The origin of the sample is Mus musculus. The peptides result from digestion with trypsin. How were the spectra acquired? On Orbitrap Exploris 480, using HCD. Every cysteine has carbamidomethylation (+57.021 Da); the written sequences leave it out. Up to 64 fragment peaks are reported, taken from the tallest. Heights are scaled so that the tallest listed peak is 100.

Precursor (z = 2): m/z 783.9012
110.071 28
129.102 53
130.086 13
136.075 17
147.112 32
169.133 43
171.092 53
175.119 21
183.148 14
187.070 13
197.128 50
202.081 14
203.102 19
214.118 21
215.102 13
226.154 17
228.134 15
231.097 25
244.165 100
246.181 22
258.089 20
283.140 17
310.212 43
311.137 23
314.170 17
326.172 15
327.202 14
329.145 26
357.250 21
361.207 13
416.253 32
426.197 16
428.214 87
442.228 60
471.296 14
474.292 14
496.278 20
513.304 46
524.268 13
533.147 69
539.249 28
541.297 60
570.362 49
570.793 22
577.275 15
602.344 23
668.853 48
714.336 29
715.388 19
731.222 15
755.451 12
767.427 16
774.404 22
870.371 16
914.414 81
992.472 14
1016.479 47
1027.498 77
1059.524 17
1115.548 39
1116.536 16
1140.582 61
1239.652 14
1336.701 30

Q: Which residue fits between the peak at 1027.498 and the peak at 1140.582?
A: Gap 113.084: leucine or isoleucine (L/I), residue mass 113.084.

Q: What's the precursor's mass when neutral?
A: Multiplying (m/z − 1.00728) by 2 gives a neutral mass of 1565.788 Da.

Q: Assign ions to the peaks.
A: immonium H = 110.07, y1+ = 175.12, a2+ = 203.10, b2+ = 231.10, int PVL = 310.21, int IEA = 314.17, int EPV = 326.17, y9++ = 570.79, y4+ = 577.28, y11++ = 668.85, y5+ = 714.34, y7+ = 914.41, y8+ = 1027.50, y9+ = 1140.58, y10+ = 1239.65, y11+ = 1336.70

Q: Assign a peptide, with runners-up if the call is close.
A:
#1 TEPVLIEAHICER | 99%